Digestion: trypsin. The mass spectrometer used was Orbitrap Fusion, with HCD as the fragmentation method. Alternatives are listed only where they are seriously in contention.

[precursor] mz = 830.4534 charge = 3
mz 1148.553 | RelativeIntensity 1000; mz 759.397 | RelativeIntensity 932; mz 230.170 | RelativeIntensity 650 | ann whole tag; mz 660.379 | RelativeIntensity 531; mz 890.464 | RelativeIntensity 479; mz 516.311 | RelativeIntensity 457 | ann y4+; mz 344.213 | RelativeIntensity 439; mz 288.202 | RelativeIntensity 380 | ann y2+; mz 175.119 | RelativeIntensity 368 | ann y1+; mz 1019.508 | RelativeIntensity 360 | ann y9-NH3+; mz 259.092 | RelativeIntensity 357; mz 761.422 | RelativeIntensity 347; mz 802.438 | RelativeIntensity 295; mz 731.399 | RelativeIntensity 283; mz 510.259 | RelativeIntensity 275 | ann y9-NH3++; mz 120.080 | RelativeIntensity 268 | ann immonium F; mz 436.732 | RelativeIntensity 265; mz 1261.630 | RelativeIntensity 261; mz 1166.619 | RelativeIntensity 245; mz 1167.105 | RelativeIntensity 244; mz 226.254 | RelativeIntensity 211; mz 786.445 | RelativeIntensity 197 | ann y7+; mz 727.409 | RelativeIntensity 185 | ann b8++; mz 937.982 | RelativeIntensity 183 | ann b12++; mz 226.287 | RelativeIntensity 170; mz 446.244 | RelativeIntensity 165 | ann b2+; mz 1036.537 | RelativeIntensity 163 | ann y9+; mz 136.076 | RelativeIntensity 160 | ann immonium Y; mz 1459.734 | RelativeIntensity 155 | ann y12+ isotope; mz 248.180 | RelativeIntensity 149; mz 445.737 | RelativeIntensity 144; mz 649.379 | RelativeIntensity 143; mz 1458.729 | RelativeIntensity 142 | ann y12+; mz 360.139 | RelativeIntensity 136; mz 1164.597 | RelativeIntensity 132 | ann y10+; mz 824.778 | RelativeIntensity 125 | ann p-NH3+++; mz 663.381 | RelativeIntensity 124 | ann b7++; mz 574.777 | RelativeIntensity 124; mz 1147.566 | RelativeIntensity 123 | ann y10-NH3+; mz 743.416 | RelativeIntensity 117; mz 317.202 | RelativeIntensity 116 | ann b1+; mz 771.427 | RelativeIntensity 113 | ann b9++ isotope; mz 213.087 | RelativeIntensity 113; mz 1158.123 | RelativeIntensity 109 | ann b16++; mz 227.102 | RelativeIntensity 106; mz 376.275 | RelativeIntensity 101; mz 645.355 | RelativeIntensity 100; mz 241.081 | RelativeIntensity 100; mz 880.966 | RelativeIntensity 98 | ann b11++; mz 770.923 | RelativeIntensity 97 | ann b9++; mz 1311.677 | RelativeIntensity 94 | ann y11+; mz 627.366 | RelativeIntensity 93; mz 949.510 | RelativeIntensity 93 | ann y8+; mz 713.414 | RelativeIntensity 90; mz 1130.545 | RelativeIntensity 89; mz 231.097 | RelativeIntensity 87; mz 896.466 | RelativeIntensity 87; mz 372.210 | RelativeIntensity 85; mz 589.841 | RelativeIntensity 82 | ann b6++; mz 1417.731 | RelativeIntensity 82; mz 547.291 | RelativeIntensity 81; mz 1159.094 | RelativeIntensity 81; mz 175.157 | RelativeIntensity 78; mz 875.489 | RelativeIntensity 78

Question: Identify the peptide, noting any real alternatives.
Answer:
  [+229.1629]-SELK[+229.1629]DFFQSYGNVVELR, 0.99